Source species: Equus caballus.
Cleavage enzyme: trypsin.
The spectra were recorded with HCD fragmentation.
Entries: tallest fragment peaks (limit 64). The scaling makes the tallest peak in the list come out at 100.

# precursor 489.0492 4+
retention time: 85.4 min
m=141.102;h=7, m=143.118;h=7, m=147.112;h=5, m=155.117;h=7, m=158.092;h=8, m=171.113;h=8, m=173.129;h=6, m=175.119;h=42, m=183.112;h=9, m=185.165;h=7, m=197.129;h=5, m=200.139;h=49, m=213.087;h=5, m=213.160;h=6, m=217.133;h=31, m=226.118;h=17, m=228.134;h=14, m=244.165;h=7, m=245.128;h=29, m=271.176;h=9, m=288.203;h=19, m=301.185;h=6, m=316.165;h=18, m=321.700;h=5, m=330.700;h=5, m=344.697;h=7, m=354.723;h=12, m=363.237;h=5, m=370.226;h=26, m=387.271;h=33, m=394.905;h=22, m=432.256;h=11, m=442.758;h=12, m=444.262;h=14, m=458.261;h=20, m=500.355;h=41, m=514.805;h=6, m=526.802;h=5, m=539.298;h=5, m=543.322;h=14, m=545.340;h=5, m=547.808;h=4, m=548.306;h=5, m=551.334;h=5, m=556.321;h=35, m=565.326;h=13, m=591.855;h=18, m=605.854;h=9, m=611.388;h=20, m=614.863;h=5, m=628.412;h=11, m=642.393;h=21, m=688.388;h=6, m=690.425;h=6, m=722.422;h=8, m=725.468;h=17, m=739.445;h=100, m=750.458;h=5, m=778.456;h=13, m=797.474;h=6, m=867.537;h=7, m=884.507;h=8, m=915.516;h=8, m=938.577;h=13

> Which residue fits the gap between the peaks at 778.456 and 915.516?
The gap amounts to 137.060; the matching residue is histidine (H) at residue mass 137.059.

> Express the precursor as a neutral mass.
Taking the proton mass 1.00728 off the m/z and then multiplying by 4 gives 1952.168 Da.

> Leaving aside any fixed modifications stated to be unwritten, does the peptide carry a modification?
No, nothing to report.

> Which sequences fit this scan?
#1 NLSPRPIHLTVPQLVLR | 99%

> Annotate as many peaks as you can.
175.119 y1
288.203 y2
387.271 y3
500.355 y4
628.412 y5
725.468 y6
363.237 y6(2+)
228.134 b2
778.456 b7
915.516 b8
458.261 b8(2+)
514.805 b9(2+)
565.326 b10(2+)
614.863 b11(2+)
158.092 y1-NH3
271.176 y2-NH3
611.388 y5-NH3
354.723 y6-NH3(2+)
556.321 b10-H2O(2+)
605.854 b11-H2O(2+)
200.139 a2
750.458 a7
185.165 internal-LV-CO
197.129 internal-VP
213.160 internal-LV
226.118 internal-PQ